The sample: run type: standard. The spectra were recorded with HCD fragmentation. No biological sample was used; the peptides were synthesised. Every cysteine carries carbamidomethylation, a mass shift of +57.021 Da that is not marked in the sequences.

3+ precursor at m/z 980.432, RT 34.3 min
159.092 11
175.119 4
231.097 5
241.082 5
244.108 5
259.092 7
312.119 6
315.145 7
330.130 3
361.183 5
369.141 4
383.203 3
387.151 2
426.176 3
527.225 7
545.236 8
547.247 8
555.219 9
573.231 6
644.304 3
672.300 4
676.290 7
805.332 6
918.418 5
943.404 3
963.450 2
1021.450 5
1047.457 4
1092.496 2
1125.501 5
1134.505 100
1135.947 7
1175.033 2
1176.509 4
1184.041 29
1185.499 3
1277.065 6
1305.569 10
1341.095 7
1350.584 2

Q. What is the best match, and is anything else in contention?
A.
1. EEAGWVPERPGPAEEEEELEEGEGER, 0.99

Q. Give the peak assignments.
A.
159.092 immonium W
175.119 y1
231.097 a2
241.082 b2-18
244.108 int. GW
259.092 b2
312.119 b3-18
315.145 int. AGW
330.130 b3
361.183 y3
369.141 b4-18
383.203 int. PER
387.151 b4
545.236 a5
547.247 y5
555.219 b5-18
573.231 b5
644.304 b12-18^2+
672.300 b6
676.290 y6
805.332 y7
918.418 y8
943.404 y17^2+
1021.450 y18^2+
1047.457 y9
1125.501 y20-18^2+
1134.505 y20^2+
1175.033 y21-18^2+
1176.509 y10
1184.041 y21^2+
1277.065 y22^2+
1341.095 y24^2+

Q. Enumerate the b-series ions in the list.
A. b2, b3, b4, b5 and b6.

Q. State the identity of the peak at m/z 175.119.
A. The signal at m/z 175.119 corresponds to y1, namely the last residue (R), charge 1+.